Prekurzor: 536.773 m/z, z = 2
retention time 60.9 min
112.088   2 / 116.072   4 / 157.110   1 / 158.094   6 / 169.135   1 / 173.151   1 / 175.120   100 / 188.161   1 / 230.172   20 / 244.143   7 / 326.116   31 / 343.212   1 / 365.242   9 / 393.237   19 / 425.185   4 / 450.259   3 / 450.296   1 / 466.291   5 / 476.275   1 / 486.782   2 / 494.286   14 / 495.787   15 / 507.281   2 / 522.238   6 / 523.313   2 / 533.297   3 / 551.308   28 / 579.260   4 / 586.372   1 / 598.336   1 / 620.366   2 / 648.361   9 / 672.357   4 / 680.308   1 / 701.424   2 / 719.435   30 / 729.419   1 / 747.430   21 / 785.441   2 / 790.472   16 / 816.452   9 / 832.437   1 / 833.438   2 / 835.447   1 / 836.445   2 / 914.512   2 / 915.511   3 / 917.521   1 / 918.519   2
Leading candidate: [TMT6plex]-YTGPVC[Trioxidation]R
Confidence: 90%
Mods: a TMT 6/10/11-plex tag on the N-terminus and trioxidation on C6
Elemental formula: C42[13C]4H74N11[15N]O15S
Calculated mass: 1071.5222 Da
Neutral mass: 1071.531 Da
Order not fixed by the main ion series: none
Fragment ions: 112.088 (R-NH3 immonium), 157.110 (y1-H2O), 158.094 (y1-NH3), 175.120 (y1), 230.172 (tag ion), 326.116 (y2), 365.242 (a1), 393.237 (b1), 425.185 (y3), 466.291 (a2), 476.275 (b2-H2O), 494.286 (b2), 522.238 (y4), 523.313 (a3), 533.297 (b3-H2O), 551.308 (b3), 579.260 (y5), 620.366 (a4), 648.361 (b4), 680.308 (y6), 719.435 (a5), 729.419 (b5-H2O), 747.430 (b5)

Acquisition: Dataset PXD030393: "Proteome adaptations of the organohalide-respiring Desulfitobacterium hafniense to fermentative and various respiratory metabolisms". This sample is of Desulfitobacterium hafniense DCB-2 origin. Sample details: strain: DCB-2; material: cells; extract: OFF-Gel peptide fraction; fraction: 04. The digestion used trypsin. Fragmentation by HCD; spectra measured on Orbitrap Fusion Lumos.